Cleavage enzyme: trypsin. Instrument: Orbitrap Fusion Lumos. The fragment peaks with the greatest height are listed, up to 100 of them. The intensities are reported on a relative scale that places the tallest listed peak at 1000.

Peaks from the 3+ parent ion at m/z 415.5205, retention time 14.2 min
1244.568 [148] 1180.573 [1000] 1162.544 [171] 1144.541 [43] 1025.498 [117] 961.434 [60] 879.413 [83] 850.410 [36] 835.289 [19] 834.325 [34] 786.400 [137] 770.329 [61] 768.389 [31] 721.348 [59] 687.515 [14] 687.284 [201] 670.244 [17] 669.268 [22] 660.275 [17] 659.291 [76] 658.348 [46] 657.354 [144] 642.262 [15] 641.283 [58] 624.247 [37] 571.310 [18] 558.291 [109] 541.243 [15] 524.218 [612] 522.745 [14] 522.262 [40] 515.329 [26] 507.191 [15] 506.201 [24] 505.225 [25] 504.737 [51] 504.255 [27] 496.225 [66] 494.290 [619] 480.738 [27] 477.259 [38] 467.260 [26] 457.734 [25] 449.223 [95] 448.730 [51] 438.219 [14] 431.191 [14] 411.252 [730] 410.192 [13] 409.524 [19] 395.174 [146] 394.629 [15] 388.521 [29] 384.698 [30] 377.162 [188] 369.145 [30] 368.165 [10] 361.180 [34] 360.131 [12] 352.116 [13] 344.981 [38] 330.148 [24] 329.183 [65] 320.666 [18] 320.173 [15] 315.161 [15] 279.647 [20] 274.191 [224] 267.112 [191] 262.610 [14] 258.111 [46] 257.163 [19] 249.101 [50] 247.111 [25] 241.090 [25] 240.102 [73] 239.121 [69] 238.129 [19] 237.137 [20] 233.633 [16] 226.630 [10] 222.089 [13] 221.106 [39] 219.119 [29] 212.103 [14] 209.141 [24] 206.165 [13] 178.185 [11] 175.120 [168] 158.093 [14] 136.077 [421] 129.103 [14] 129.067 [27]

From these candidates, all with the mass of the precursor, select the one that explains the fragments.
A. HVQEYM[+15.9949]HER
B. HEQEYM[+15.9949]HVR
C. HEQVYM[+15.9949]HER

B, HEQEYM[+15.9949]HVR. Totals of matched b and y ions: 2 for A, 13 for B and 3 for C.

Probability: 99%
Annotated peaks:
136.077,immonium Y
158.093,y1-NH3+
175.120,y1+
209.141,int(HV-CO)
237.137,int(HV)
239.121,a2+
240.102,int(EQ-H2O)
249.101,b2-H2O+
257.163,y2-NH3+
258.111,int(EQ)
262.610,b4++
267.112,b2+
274.191,y2+
279.647,y4++
329.183,y5-CH4SO++
361.180,y5++
377.162,b3-H2O+
395.174,b3+
409.524,parent-H2O+++
411.252,y3+
494.290,y4-CH4SO+
506.201,b4-H2O+
507.191,b4-NH3+
524.218,b4+
558.291,y4+
657.354,y5-CH4SO+
659.291,a5+
669.268,b5-H2O+
670.244,b5-NH3+
687.284,b5+
721.348,y5+
786.400,y6-CH4SO+
834.325,b6+
850.410,y6+
961.434,y7-NH3+
1244.568,parent+